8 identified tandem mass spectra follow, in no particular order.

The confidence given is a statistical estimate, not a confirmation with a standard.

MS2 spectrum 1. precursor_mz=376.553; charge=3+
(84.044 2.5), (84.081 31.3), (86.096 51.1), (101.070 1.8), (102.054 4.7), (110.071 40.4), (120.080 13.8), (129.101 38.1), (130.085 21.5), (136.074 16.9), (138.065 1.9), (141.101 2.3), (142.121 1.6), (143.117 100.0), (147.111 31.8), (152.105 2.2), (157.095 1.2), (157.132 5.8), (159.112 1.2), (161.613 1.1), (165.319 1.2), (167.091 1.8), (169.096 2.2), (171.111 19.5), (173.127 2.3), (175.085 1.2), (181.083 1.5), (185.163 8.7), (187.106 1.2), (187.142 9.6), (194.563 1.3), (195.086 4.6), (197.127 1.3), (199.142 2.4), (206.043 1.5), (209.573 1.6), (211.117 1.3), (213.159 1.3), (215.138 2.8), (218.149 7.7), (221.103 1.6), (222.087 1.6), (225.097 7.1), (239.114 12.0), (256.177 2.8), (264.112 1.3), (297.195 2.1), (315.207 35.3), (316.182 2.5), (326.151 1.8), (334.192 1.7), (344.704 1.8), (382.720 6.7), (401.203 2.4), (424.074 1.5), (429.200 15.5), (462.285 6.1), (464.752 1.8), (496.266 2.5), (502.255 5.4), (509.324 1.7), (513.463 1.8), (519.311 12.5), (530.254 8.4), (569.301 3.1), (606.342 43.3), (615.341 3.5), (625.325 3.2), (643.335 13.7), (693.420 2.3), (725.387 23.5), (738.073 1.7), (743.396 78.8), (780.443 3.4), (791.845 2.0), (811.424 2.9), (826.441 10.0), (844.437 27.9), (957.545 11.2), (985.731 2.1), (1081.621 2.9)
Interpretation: AVLTHSGFPAK
Confidence: secure, 99%
Calculated monoisotopic mass: 1126.6135 Da; Organism: Homo sapiens
Peak assignments: 147.111 y1 | 218.149 y2 | 315.207 y3 | 462.285 y4 | 519.311 y5 | 606.342 y6 | 743.396 y7 | 844.437 y8 | 957.545 y9 | 171.111 b2 | 129.101 y1-H2O | 130.085 y1-NH3 | 101.070 y2-NH3++ | 297.195 y3-H2O | 502.255 y5-NH3 | 725.387 y7-H2O | 826.441 y8-H2O | 143.117 a2 | 141.101 int. PA-CO | 169.096 int. PA | 213.159 int. VL | 215.138 int. LT | 221.103 int. TH-H2O | 225.097 int. HS | 239.114 int. TH | 326.151 int. THS | 429.200 int. HSGF | 84.081 immonium K-NH3 | 86.096 immonium L/I | 110.071 immonium H | 120.080 immonium F

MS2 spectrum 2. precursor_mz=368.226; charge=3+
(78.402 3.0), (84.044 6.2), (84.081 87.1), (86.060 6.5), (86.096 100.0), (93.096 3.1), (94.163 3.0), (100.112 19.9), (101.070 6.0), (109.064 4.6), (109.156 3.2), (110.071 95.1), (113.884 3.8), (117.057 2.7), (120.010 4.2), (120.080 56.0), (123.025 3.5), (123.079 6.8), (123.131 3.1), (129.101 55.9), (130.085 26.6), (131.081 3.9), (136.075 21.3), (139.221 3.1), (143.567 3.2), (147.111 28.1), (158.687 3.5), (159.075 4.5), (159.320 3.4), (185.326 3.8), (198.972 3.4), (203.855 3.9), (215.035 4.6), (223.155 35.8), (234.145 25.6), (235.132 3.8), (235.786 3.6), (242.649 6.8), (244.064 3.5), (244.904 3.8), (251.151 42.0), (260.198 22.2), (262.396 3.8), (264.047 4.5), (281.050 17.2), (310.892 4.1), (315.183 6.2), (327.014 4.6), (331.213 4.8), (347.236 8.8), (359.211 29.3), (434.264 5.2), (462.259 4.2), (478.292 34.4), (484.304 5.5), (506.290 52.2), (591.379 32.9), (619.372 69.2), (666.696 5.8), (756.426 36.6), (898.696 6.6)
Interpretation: RTTFLHISK
Confidence: secure, 99%
Calculated monoisotopic mass: 1101.6295 Da; Organism: Homo sapiens
Peak assignments: 147.111 y1 | 234.145 y2 | 347.236 y3 | 484.304 y4 | 242.649 y4++ | 359.211 b3 | 506.290 b4 | 619.372 b5 | 756.426 b6 | 130.085 y1-NH3 | 109.064 y2-NH3++ | 331.213 a3 | 478.292 a4 | 591.379 a5 | 251.151 int. LH | 84.081 immonium K-NH3 | 86.096 immonium L/I | 110.071 immonium H | 120.080 immonium F

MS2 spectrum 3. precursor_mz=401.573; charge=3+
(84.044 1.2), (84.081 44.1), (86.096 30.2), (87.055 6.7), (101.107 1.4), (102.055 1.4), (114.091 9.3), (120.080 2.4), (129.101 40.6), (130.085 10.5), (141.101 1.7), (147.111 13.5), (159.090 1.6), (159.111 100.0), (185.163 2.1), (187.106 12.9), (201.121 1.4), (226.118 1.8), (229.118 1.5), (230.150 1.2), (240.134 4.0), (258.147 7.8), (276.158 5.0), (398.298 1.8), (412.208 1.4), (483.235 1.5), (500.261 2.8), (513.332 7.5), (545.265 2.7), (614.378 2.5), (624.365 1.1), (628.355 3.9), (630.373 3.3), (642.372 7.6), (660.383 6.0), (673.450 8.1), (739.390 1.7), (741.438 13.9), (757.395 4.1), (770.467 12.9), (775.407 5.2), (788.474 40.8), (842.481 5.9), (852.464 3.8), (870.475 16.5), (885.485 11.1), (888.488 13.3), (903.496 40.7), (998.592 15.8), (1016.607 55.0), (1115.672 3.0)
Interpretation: SVIDDRLKEK
Confidence: secure, 99%
Calculated monoisotopic mass: 1201.6667 Da; Organism: Homo sapiens
Peak assignments: 147.111 y1 | 276.158 y2 | 673.450 y5 | 788.474 y6 | 903.496 y7 | 1016.607 y8 | 1115.672 y9 | 187.106 b2 | 129.101 y1-H2O | 130.085 y1-NH3 | 258.147 y2-H2O | 770.467 y6-H2O | 885.485 y7-H2O | 998.592 y8-H2O | 500.261 y8-NH3++ | 159.111 a2 | 229.118 int. ID | 398.298 int. RLK | 84.044 immonium E-H2O | 84.081 immonium K-NH3 | 86.096 immonium L/I | 101.107 immonium K | 102.055 immonium E

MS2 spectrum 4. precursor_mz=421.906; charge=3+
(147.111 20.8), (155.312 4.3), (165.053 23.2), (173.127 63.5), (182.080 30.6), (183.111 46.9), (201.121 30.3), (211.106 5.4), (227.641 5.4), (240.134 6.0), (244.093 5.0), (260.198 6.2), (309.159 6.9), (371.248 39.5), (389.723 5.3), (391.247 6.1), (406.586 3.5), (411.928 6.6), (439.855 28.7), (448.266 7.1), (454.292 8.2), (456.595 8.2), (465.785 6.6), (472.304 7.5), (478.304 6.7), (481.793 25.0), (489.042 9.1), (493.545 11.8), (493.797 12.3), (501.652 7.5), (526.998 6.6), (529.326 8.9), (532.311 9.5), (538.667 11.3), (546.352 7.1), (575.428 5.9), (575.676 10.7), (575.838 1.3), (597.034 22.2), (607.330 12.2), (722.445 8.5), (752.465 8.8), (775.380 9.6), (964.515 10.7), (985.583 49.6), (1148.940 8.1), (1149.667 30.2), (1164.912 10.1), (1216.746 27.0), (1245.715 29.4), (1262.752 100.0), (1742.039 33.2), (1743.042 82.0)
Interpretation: RTLTGQDTMLK
Confidence: probable, 90%
Calculated monoisotopic mass: 1262.6653 Da; Organism: Homo sapiens
Peak assignments: 147.111 y1 | 260.198 y2 | 391.247 y3 | 607.330 y5 | 371.248 b3 | 472.304 b4 | 529.326 b5 | 775.380 y7-NH3 | 454.292 b4-H2O | 227.641 b4-H2O++

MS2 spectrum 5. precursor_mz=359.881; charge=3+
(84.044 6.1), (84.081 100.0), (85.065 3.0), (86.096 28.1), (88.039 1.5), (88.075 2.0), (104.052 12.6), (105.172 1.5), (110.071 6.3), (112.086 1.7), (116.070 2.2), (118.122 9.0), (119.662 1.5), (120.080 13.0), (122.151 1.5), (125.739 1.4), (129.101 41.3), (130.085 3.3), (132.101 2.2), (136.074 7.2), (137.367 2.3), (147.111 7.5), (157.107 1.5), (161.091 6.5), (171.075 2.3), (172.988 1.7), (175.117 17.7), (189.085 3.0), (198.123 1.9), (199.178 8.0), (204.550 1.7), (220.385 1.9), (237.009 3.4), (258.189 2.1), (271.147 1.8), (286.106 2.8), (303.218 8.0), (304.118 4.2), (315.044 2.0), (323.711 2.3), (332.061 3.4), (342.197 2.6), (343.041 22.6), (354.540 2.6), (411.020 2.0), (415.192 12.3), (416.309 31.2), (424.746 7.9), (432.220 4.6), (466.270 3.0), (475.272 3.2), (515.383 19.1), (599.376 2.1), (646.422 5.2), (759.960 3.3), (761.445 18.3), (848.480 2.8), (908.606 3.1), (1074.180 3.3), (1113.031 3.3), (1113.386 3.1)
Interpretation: KTSDMVLKR
Confidence: secure, 99%
Calculated monoisotopic mass: 1076.6012 Da; Organism: Homo sapiens
Peak assignments: 175.117 y1 | 303.218 y2 | 416.309 y3 | 515.383 y4 | 258.189 y4++ | 646.422 y5 | 323.711 y5++ | 761.445 y6 | 848.480 y7 | 424.746 y7++ | 475.272 y8++ | 432.220 b4 | 466.270 y8-H2O++ | 415.192 b4-NH3 | 286.106 int. TSD-H2O | 304.118 int. TSD | 84.081 immonium K-NH3 | 86.096 immonium L/I | 88.039 immonium D | 104.052 immonium M | 112.086 immonium R-NH3

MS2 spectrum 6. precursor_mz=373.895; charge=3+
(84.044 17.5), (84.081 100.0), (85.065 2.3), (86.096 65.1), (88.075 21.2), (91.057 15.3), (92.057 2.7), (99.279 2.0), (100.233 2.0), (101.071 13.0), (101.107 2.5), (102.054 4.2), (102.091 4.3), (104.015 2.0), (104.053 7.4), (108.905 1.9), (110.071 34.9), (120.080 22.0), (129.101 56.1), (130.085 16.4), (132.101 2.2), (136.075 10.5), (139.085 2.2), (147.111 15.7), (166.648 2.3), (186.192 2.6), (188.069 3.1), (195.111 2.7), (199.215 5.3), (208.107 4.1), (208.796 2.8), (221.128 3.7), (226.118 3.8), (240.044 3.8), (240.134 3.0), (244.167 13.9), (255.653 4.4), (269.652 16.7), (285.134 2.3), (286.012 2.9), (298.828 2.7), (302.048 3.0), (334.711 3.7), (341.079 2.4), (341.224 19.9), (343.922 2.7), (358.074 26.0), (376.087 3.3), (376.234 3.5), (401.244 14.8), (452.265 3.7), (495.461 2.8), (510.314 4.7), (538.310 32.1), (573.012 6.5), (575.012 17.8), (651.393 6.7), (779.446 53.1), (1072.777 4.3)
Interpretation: RLMHIQPPK
Confidence: secure, 99%
Calculated monoisotopic mass: 1118.6383 Da; Organism: Homo sapiens
Peak assignments: 147.111 y1 | 244.167 y2 | 341.224 y3 | 401.244 b3 | 538.310 b4 | 269.652 b4++ | 651.393 b5 | 779.446 b6 | 129.101 y1-H2O | 130.085 y1-NH3 | 452.265 y4-NH3 | 226.118 int. QP | 84.044 immonium Q-NH3 | 84.081 immonium K-NH3 | 86.096 immonium L/I | 101.071 immonium Q | 101.107 immonium K | 104.053 immonium M | 110.071 immonium H

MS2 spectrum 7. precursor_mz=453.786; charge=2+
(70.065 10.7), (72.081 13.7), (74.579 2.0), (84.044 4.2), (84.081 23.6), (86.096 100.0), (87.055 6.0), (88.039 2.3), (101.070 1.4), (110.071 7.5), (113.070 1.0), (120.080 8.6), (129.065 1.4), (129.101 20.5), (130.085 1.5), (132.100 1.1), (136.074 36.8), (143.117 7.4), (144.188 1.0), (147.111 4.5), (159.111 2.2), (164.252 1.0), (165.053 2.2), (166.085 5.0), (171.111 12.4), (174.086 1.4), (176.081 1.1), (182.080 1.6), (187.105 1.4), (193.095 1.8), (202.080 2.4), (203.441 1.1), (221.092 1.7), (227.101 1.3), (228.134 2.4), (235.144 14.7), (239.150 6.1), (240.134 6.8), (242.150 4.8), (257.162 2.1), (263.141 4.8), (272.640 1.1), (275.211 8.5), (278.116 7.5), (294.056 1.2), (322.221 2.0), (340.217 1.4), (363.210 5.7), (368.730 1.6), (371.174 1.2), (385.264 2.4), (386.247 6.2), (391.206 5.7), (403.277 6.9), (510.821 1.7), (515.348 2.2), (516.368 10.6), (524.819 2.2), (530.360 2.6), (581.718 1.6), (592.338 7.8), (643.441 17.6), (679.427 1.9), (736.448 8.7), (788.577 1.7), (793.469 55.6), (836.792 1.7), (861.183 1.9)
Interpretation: LGGYIQKK
Confidence: secure, 99%
Calculated monoisotopic mass: 905.5335 Da; Organism: Homo sapiens
Peak assignments: 147.111 y1 | 275.211 y2 | 403.277 y3 | 516.368 y4 | 679.427 y5 | 340.217 y5++ | 736.448 y6 | 368.730 y6++ | 793.469 y7 | 171.111 b2 | 228.134 b3 | 391.206 b4 | 130.085 y1-NH3 | 385.264 y3-H2O | 386.247 y3-NH3 | 143.117 a2 | 363.210 a4 | 221.092 int. GY | 242.150 int. IQ | 257.162 int. QK | 278.116 int. GGY | 84.044 immonium Q-NH3 | 84.081 immonium K-NH3 | 86.096 immonium L/I | 101.070 immonium Q | 136.074 immonium Y

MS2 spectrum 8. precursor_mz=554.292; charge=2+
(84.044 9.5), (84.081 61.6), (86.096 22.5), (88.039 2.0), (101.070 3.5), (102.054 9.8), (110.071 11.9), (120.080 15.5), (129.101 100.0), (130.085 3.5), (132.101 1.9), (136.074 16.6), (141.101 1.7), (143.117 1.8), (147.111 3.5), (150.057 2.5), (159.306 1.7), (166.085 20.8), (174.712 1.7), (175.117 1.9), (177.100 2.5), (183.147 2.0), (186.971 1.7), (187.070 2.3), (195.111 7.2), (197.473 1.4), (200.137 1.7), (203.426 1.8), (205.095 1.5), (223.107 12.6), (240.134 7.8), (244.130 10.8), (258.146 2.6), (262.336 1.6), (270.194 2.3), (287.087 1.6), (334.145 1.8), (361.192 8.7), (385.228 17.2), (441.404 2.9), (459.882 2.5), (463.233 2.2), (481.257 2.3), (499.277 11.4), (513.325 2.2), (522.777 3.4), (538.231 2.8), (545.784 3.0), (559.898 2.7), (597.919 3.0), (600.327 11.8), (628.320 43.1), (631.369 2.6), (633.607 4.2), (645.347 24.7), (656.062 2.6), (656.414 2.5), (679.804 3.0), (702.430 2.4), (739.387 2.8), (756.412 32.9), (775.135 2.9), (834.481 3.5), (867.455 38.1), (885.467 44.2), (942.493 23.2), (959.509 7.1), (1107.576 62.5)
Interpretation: RLDNEKEGF
Confidence: secure, 99%
Calculated monoisotopic mass: 1106.5356 Da
Peak assignments: 166.085 y1 | 223.107 y2 | 270.194 b2 | 385.228 b3 | 499.277 b4 | 628.320 b5 | 756.412 b6 | 885.467 b7 | 942.493 b8 | 334.145 y3-H2O | 463.233 y4-NH3 | 481.257 b4-H2O | 739.387 b6-NH3 | 867.455 b7-H2O | 600.327 a5 | 545.784 parent-NH3++ | 1107.576 parent | 84.044 immonium E-H2O | 84.081 immonium K-NH3 | 86.096 immonium L/I | 88.039 immonium D | 120.080 immonium F

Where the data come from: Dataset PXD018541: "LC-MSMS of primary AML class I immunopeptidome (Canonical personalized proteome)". Origin (species): Homo sapiens. Conditions of this sample: material: leukemic blasts; clinical group: acute myeloid leukemia; extract: MHC class I peptides. The workflow contained no protease digestion step. Acquired on Q Exactive HF.